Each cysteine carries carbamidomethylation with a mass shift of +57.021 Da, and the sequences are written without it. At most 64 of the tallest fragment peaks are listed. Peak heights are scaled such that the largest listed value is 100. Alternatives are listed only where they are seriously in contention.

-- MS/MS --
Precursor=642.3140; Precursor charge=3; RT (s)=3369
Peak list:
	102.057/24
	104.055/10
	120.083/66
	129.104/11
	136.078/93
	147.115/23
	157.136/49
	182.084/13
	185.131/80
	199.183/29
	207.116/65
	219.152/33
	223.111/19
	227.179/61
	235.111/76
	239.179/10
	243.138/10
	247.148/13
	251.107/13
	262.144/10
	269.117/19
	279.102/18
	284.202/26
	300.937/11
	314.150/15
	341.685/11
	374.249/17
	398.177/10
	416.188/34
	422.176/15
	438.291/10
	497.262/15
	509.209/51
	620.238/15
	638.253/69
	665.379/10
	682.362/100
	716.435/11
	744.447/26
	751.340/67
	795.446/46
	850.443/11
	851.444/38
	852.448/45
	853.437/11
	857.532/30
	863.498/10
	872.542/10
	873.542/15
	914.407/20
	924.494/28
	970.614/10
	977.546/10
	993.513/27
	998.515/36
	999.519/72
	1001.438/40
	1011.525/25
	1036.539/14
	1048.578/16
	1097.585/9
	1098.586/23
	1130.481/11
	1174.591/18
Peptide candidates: {"RPALEDIESYLESCDK": "99%"}
Modifications: only the fixed ones; Chemical formula: C81H129N21O31S; Monoisotopic mass: 1923.8884 Da; Error: +16.5 ppm; Backbone bonds with an ion: 11 of 15; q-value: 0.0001; Order not shown by the fragments: R1-L4, E5-D6
Matched peaks: 682.362 b_6, 136.078 imm(Y), 638.253 y_5, 751.340 y_6, 509.209 y_4, 795.446 b_7, 1001.438 y_8, 924.494 b_8, 993.513 b_9-H2O, 1011.525 b_9, 102.057 imm(E), 147.115 y_1, 914.407 y_7, 1174.591 b_10, 422.176 y_3, 497.262 b_9-H2O²⁺, 620.238 y_5-H2O, 129.104 y_1-H2O, 1130.481 y_9, 341.685 b_6²⁺, 438.291 b_4, 262.144 y_2

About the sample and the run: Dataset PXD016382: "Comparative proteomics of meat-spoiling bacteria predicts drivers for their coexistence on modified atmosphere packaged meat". The digest was prepared with trypsin. The spectra come from Q Exactive HF-X, and fragmentation was by HCD.